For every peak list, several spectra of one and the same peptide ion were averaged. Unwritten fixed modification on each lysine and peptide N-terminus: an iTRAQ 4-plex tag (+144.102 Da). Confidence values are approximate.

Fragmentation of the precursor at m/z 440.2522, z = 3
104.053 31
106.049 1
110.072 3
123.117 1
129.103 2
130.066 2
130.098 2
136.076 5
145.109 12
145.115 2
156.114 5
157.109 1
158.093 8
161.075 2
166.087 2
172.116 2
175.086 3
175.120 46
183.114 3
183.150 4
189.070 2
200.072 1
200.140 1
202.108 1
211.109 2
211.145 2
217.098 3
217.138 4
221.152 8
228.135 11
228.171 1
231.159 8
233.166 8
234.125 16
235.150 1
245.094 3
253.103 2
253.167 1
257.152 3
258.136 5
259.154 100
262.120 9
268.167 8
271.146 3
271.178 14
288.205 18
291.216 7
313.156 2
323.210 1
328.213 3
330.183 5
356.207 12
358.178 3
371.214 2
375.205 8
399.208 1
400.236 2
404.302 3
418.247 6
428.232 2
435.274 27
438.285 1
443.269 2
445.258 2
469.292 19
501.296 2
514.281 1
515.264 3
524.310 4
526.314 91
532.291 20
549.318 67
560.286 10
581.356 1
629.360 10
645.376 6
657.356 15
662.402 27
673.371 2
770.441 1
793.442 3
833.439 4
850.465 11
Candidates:
1. NPLGMLNFLR	99%
PTMs: only the fixed ones
Calculated monoisotopic mass: 1317.7349 Da
Matched intensity: 82%
Bond coverage: 9 of 9
Ion assignments: 104.053 = immonium M; 145.109 = tag ion; 157.109 = y1-H2O; 158.093 = y1-NH3; 161.075 = GM-CO internal; 175.120 = y1; 183.150 = PL-CO internal; 189.070 = GM internal; 200.140 = LN-CO internal; 211.145 = PL internal; 228.135 = LN internal; 231.159 = a1; 234.125 = NF-CO internal; 259.154 = b1; 262.120 = NF internal; 268.167 = PLG internal; 271.178 = y2-NH3; 288.205 = y2; 328.213 = a2; 356.207 = b2; 375.205 = LNF internal; 399.208 = PLGM internal; 418.247 = y3-NH3; 435.274 = y3; 469.292 = b3; 526.314 = b4; 532.291 = y4-NH3; 549.318 = y4; 629.360 = a5; 645.376 = y5-NH3; 657.356 = b5; 662.402 = y5; 770.441 = b6; 793.442 = y6; 833.439 = y7-NH3; 850.465 = y7

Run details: The analysed material came from Plasmodium falciparum. Peptides were fragmented with HCD.